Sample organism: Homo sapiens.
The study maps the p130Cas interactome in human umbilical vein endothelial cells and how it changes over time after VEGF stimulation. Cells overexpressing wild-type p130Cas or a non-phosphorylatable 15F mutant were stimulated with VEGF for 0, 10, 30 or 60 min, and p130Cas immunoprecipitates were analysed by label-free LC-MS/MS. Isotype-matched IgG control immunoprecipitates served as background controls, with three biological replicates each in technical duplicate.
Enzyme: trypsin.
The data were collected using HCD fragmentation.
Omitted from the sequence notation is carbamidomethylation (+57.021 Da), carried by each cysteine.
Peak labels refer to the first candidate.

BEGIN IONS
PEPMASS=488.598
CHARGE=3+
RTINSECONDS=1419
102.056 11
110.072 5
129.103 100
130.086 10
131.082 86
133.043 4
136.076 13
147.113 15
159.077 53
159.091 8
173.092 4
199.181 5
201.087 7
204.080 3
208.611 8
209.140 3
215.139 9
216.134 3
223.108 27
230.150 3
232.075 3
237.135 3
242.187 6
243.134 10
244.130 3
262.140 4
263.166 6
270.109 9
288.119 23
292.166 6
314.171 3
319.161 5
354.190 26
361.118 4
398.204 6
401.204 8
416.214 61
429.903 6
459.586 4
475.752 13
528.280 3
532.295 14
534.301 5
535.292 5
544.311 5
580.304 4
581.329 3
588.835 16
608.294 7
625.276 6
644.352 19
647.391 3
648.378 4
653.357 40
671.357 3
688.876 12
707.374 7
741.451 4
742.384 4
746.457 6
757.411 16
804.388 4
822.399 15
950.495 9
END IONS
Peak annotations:
147.11	y1 +K
262.14	y2 +D
319.16	y3 +G
416.21	y4 +P
208.61	y4++
544.31	y5 +K
707.37	y6 +Y
354.19	y6++
822.40	y7 +D
950.50	y8 +K
475.75	y8++
532.30	y9++ +L
588.84	y10++ +L
653.36	y11++ +E
688.88	y12++ +A
459.59	y12+++
159.08	b2 +SA
288.12	b3 +E
401.20	b4 +L
757.41	b7 +LKD
129.10	y1-H2O
130.09	y1-NH3
244.13	y2-H2O
398.20	y4-H2O
804.39	y7-H2O
644.35	y11-H2O++
270.11	b3-H2O
131.08	a2
173.09	internal AE-CO
201.09	internal AE
215.14	internal EL-CO
242.19	internal LK
243.13	internal EL
292.17	internal YK
314.17	internal AEL
102.06	immonium E
136.08	immonium Y
Peptide call: SAELLKDYKPGDK
Assignment confidence: 99%
PTMs: none
Elemental formula: C65H106N16O22
Monoisotopic mass: 1462.7668 Da
Matched intensity: 82%
Taxon: Homo sapiens
Observed mass: 1462.772 Da
Stretches of unproven order: none